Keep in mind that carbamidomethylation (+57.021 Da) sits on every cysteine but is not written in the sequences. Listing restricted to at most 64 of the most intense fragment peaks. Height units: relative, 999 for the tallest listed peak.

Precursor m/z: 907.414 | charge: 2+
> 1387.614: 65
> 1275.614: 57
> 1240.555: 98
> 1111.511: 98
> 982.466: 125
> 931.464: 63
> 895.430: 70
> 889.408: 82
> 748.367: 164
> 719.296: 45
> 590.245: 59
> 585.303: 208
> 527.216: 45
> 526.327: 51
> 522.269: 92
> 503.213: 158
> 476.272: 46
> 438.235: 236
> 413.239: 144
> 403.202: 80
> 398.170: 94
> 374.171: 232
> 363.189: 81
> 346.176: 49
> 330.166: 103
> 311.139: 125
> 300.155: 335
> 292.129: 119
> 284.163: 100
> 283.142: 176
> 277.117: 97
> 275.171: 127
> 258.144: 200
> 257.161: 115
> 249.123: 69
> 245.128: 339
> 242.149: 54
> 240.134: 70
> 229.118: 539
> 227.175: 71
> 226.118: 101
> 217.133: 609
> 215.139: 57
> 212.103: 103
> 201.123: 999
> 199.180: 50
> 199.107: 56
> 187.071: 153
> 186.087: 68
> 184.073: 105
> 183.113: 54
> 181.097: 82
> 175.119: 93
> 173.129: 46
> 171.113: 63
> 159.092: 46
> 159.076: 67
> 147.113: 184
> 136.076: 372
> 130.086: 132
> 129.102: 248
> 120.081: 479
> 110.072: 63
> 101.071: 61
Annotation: {"imm. Q": 101.071, "imm. F": 120.081, "y1-H2O": 129.102, "y1-NH3": 130.086, "imm. Y": 136.076, "y1": 147.113, "internal TP-CO": 171.113, "internal TP-H2O": 181.097, "internal TP": 199.107, "a2": 201.123, "internal LT": 215.139, "internal PF-CO": 217.133, "b2": 229.118, "internal PF": 245.128, "internal FE-CO": 249.123, "y2-H2O": 257.161, "y2-NH3": 258.144, "y2": 275.171, "internal FE": 277.117, "internal FY-CO": 283.142, "internal YQ": 292.129, "internal FY": 311.139, "b3": 330.166, "internal TPF": 346.176, "internal PFE": 374.171, "internal SFY": 398.170, "y3": 438.235, "internal PFEE": 503.213, "internal ESFY": 527.216, "y4": 585.303, "internal PFEES": 590.245, "y5": 748.367, "y6": 895.430, "y7": 982.466, "y8": 1111.511, "y9": 1240.555, "y10": 1387.614}
Peptide call: DLTPFEESFYFYQK (confident)
Modified residues: none; Calculated monoisotopic mass: 1812.8247 Da; Matched intensity: 75%; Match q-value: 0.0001; Source protein: Large ribosomal subunit protein mL46 (mrpl17, Q7S1Z3); Organism: Neurospora crassa; Residues the ladder does not order: D1-L2

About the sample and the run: Material from Neurospora crassa was analysed. The sample: strain: FGSC 2489; genotype: wild type; medium: Vogel's salts, pre-grown on 2% sucrose; treatment: glucomannodextrins; dose: 2 mM; time: 2 minute. The protease here was trypsin. Run on Q Exactive.